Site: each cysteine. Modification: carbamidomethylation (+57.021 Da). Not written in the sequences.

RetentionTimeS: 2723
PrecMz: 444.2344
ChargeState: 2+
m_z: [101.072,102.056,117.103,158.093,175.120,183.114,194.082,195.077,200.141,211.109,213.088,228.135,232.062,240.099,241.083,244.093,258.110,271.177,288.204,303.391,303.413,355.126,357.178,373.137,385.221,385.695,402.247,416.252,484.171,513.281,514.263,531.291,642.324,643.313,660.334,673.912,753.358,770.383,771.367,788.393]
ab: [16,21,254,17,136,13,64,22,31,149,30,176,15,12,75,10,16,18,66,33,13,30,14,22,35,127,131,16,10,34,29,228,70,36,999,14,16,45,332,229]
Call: VQEENLR
Estimated confidence: 99%
Alternative assignments: none close
Mods: none
Formula: C36H62N12O14
Error: +3.8 ppm
Matched intensity: 84%
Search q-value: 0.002
Neutral mass: 886.454 Da
Matched peaks:
101.072: imm. Q
102.056: imm. E
158.093: y1-17
175.120: y1
200.141: a2
211.109: b2-17
228.135: b2
240.099: QE-18 internal
244.093: EN internal
258.110: QE internal
271.177: y2-17
288.204: y2
355.126: EEN-18 internal
357.178: b3
373.137: EEN internal
385.221: y3-17
385.695: y6-18^2+
402.247: y3
513.281: y4-18
514.263: y4-17
531.291: y4
642.324: y5-18
643.313: y5-17
660.334: y5
770.383: y6-18
771.367: y6-17
788.393: y6

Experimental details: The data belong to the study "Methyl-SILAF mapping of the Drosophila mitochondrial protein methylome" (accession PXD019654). In terms of species, the sample is from Drosophila melanogaster. Enzyme used for proteolysis: trypsin. The fragments were produced by HCD.